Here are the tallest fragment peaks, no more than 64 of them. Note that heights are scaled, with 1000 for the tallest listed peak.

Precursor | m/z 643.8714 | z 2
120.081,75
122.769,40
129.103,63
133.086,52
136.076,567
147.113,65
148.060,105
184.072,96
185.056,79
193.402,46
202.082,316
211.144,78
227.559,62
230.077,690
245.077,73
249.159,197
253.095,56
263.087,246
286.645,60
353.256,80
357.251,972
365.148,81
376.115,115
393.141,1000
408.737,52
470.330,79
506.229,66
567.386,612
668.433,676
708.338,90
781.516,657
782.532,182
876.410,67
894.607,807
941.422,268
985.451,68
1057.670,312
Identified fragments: 393.141 (b3), 357.251 (y3), 894.607 (y8), 230.077 (b2), 668.433 (y6), 781.516 (y7), 567.386 (y5), 136.076 (Y immonium), 202.082 (a2), 1057.670 (y9), 376.115 (b3-NH3), 365.148 (a3), 470.330 (y4), 211.144 (PL internal), 506.229 (b4), 147.113 (y1), 129.103 (y1-H2O)
Sequence: NDYILTPLPLK (99%)
Elemental formula: C61H99N13O17
Calculated mass: 1285.7282 Da
Precursor error: +0.0 ppm
Backbone bonds with an ion: 8 of 10
From protein: Double-strand break repair protein (LOC113508569, A0A7E5X4T8)
Location: 291-301
Measured neutral mass: 1285.728 Da
Order not shown by the fragments: N1-D2, P9-L10

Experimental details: Organisms in this study: Spodoptera frugiperda and Trichoplusia ni. Experimental condition: strain: High Five; material: cells; extract: tryptic peptides, high pH reversed-phase prefractionated; method: MaxQuant Andromeda peak list, HCD FTMS. Proteins were proteolysed with trypsin. The peak lists were processed by MaxQuant, which moves fragments of known charge to their 1+ m/z.